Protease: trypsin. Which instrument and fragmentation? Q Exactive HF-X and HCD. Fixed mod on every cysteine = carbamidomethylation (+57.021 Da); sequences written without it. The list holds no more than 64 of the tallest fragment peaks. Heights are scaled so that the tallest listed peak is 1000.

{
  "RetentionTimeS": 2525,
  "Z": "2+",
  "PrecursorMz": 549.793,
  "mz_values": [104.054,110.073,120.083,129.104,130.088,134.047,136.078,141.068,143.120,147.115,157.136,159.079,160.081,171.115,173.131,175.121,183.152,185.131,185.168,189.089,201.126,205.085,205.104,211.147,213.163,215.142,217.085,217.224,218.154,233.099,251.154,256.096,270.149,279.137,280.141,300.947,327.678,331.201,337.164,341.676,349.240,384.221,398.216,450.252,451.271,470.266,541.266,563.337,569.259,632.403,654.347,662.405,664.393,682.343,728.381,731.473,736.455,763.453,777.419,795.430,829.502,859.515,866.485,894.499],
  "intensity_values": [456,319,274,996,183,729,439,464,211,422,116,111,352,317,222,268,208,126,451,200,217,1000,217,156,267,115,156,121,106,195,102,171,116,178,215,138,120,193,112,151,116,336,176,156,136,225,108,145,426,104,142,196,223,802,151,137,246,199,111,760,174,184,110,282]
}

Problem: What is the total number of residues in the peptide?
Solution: Number of residues: 10.

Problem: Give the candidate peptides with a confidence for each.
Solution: MTAQHILVAD (confidence 0.99)

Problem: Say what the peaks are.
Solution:
205.085: y2
682.343: b6
795.430: b7
134.047: y1
104.054: immonium M
569.259: b5
110.073: immonium H
894.499: b8
205.104: a2
233.099: b2
398.216: b7^2
450.252: internal AQHI
341.676: b6^2
654.347: a6
337.164: internal AQH
777.419: b7-H2O
866.485: y8
541.266: a5

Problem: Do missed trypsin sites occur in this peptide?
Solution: None present.

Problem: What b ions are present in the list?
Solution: b2, b5, b6, b7 and b8.

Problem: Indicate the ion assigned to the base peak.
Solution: The signal at m/z 205.085 is annotated y2: the last 2 residues (AD), charge 1+.

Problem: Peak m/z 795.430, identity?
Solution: The identity of the m/z 795.430 peak is b7: the first 7 residues (MTAQHIL), charge 1+.